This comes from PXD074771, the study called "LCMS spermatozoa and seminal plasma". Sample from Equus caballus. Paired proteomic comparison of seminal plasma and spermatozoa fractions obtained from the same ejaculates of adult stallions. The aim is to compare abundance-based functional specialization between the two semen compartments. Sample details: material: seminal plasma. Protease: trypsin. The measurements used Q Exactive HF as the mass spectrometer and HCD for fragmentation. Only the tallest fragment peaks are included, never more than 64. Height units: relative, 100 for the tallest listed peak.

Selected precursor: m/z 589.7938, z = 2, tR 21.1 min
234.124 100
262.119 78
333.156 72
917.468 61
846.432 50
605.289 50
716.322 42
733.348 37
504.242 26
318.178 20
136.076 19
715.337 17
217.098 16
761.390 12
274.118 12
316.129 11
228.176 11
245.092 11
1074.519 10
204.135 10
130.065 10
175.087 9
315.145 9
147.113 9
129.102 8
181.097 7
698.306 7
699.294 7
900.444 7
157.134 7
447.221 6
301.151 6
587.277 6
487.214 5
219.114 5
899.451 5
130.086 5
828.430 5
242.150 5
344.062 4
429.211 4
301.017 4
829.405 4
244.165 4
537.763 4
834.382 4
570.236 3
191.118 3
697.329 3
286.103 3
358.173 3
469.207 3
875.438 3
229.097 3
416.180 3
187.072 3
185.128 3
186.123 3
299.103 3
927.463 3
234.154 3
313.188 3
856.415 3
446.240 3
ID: NFAIQTGENGK
Certainty: secure
Precursor error: +0.3 ppm | Backbone bonds with an ion: 9 of 10 | Protein: Hyaluronidase (SPAM1, F7B5T3) | Position in protein: 400-410 | Measured neutral mass: 1177.573 Da
Peak annotations: 129.102 (y(1)-H2O); 130.086 (y(1)-NH3); 147.113 (y(1)); 157.134 (internal AI-CO); 185.128 (internal AI); 186.123 (y(2)-H2O); 187.072 (internal GE); 191.118 (internal FA-CO); 204.135 (y(2)); 219.114 (internal FA); 234.124 (a(2)); 242.150 (internal IQ); 245.092 (b(2)-NH3); 262.119 (b(2)); 301.151 (y(3)-NH3); 313.188 (internal AIQ); 315.145 (b(3)-H2O); 316.129 (b(3)-NH3); 318.178 (y(3)); 333.156 (b(3)); 358.173 (y(7)-H2O^2+); 416.180 (internal QTGE); 429.211 (b(4)-NH3); 446.240 (b(4)); 447.221 (y(4)); 487.214 (y(5)-NH3); 504.242 (y(5)); 587.277 (y(6)-H2O); 605.289 (y(6)); 715.337 (b(7)-NH3); 716.322 (y(7)-NH3); 733.348 (y(7)); 829.405 (y(8)-NH3); 846.432 (y(8)); 899.451 (y(9)-H2O); 900.444 (y(9)-NH3); 917.468 (y(9))